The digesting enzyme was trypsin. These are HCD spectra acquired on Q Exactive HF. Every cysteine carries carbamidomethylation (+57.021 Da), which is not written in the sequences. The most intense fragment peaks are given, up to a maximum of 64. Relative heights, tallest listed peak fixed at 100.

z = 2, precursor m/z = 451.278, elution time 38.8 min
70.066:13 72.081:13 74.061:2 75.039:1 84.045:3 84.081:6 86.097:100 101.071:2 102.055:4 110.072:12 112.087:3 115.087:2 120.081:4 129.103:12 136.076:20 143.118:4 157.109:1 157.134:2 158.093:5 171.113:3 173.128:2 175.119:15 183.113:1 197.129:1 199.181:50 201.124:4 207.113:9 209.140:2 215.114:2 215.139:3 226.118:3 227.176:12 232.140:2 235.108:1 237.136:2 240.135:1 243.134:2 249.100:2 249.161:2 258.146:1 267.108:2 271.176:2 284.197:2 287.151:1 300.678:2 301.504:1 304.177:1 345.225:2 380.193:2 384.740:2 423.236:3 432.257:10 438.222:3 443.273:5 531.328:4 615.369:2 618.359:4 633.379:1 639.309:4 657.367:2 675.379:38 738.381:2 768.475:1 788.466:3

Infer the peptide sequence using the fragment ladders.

The precursor, m/z 451.278 with charge state 2+, has neutral mass 900.541 Da.

The y ladder begins at 19.018 (water plus a proton) and is read from the C-terminus:
y1 175.119: +156.101 = R
y2 232.140: +57.021 = G
y3 345.225: +113.085 = L/I
y4 432.257: +87.032 = S
y5 531.328: +99.071 = V
y6 618.359: +87.031 = S
y7 675.379: +57.020 = G
y8 788.466: +113.087 = L/I
Beyond the last y ion, up to the whole peptide (MH+): 113.08 = L/I

b series from the N-terminal end, starting value H+ (1.007):
b2 227.176: +226.169 = maybe L/I + L/I
b3 284.197: +57.021 = G

With a calculated mass of 900.539 Da, LLGSVSLGR is the matched peptide. Note that the steps do not separate L from I.

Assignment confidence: firm
Matched peaks: 86.097 = Imm-L/I, 199.181 = a2+, 675.379 = y7+, 175.119 = y1+, 72.081 = Imm-V, 227.176 = b2+, 432.257 = y4+, 158.093 = y1-NH3+, 618.359 = y6+, 201.124 = int. SL, 143.118 = int. LG-CO, 531.328 = y5+, 788.466 = y8+, 171.113 = int. LG, 112.087 = Imm-R-NH3, 173.128 = int. SL-CO, 657.367 = y7-H2O+, 284.197 = b3+, 215.114 = y2-NH3+, 232.140 = y2+, 345.225 = y3+, 300.678 = y6-H2O++, 157.109 = y1-H2O+, 258.146 = int. LGS, 240.135 = int. LGS-H2O, 183.113 = int. SL-H2O